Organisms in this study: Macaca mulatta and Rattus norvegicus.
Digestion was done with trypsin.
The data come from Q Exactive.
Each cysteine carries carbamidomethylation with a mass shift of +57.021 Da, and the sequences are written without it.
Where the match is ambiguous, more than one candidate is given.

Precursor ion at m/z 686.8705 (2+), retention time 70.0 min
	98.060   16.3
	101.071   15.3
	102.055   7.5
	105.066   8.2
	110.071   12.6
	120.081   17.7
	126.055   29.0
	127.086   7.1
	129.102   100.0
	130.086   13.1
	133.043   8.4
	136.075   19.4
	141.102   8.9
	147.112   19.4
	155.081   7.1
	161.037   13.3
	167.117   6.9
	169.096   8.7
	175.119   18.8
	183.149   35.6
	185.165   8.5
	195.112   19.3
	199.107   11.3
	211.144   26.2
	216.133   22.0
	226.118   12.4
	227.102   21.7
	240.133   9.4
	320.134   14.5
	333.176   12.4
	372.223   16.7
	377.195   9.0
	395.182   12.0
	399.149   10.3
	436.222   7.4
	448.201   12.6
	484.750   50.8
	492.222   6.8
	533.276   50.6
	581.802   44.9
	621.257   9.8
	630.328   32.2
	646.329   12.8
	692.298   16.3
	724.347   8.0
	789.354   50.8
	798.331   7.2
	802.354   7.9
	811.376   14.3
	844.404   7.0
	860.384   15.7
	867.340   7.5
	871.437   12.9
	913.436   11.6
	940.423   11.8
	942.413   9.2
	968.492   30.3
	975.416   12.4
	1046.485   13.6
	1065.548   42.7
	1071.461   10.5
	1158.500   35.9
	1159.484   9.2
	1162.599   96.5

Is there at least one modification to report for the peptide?
No, there is none to report.

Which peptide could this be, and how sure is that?
IPPPPPQPYGPGR (confidence 0.99)

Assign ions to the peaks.
Imm-Q 101.07, Imm-Y 136.08, y(1) 175.12, a(2) 183.15, b(2) 211.14, y(8)^2 436.22, y(9)^2 484.75, y(10)^2 533.28, y(11)^2 581.80, y(12)^2 630.33, y(6) 646.33, y(8) 871.44, y(9) 968.49, y(10) 1065.55, y(11) 1162.60
Probably mixed in: SKSEMSYIDGEK [z=2] - y(1) 147.11, b(2) 216.13, y(3) 333.18, y(4) 448.20, y(6) 724.35, y(7) 811.38, y(9) 1071.46, y(10) 1158.50